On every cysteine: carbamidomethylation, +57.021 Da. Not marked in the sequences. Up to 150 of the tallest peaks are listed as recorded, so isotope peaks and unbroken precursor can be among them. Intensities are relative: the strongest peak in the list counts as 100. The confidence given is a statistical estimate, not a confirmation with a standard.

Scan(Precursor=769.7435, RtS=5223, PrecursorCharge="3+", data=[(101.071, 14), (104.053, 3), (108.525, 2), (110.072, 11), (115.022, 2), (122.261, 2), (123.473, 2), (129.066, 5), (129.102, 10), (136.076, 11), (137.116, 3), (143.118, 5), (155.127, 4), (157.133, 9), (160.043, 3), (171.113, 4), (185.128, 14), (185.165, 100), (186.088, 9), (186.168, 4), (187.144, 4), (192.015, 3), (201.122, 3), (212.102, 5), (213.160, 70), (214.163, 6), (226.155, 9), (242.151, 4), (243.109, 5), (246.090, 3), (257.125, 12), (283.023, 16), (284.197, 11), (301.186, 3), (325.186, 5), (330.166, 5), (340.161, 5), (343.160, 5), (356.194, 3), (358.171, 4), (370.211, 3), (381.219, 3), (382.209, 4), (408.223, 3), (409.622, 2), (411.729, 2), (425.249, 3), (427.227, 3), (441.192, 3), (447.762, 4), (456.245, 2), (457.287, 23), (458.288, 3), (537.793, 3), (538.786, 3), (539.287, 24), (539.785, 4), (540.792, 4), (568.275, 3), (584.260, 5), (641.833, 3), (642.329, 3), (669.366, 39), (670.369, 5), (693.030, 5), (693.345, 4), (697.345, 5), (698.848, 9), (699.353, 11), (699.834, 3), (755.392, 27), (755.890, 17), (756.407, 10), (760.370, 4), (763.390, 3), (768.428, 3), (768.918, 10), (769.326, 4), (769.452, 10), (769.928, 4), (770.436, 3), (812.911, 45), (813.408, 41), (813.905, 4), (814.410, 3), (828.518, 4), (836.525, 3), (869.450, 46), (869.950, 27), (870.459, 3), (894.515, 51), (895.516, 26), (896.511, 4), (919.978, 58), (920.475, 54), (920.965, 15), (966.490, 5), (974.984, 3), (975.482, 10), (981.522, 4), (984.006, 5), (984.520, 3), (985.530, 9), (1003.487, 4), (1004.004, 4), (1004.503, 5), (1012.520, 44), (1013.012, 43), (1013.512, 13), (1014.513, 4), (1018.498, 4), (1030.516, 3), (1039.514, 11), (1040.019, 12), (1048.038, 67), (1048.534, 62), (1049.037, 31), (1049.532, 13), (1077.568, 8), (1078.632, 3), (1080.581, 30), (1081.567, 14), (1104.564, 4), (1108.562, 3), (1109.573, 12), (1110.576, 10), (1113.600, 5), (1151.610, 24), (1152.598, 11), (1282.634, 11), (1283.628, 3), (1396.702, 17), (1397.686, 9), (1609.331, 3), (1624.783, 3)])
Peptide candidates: {"VLAGQTLDINMAGEPKPDRPKG": "secure, 99%"}
Formula: C99H167N29O32S
Monoisotopic mass: 2306.2053 Da
Precursor error: +1.5 ppm
Matched intensity: 72%
Backbone bonds with an ion: 16 of 21
Source protein: RNA-binding protein Raly (RALY, Q9UKM9)
Position in protein: 79-100
Species: Homo sapiens
Order not fixed by the main ion series: G13-E14, P15-K16, P17-D18, P20-G22
Fragment matches:
Imm-Q: 101.071
Imm-M: 104.053
int AG: 129.066
int LA-CO: 157.133
int LA: 185.128
a2: 185.165
int GQ: 186.088
a2 13C: 186.168
b2: 213.160
b2 13C: 214.163
int PK: 226.155
int LAG: 242.151
int NM: 246.090
int AGQ: 257.125
b3: 284.197
y3: 301.186
int TLD: 330.166
int DIN: 343.160
int AGQT: 358.171
y8++: 447.762
int LDIN: 456.245
y4: 457.287
y4 13C: 458.288
y12++: 641.833
y12++ 13C: 642.329
y6: 669.366
y6 13C: 670.369
y13++: 698.848
y13++ 13C: 699.353
y14++: 755.392
y14++ 13C: 755.890
y15++: 812.911
y15++ 13C: 813.408
y15++ 13C2: 813.905
y15++ 13C3: 814.410
y16++: 869.450
y16++ 13C: 869.950
y16++ 13C2: 870.459
y8: 894.515
y8 13C: 895.516
y8 13C2: 896.511
y17++: 919.978
y17++ 13C: 920.475
y18-H2O++: 974.984
y18-NH3++: 975.482
y18++: 984.006
b19++: 1004.004
b19++ 13C: 1004.503
y19++: 1012.520
y20-NH3++: 1039.514
y20-NH3++ 13C: 1040.019
y20++: 1048.038
y20++ 13C: 1048.534
y20++ 13C2: 1049.037
y20++ 13C3: 1049.532
y10: 1080.581
y21++: 1104.564
y11: 1151.610
y12: 1282.634
y12 13C: 1283.628
y13: 1396.702
y15: 1624.783

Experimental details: The sample originates from Homo sapiens. The data were collected using HCD fragmentation.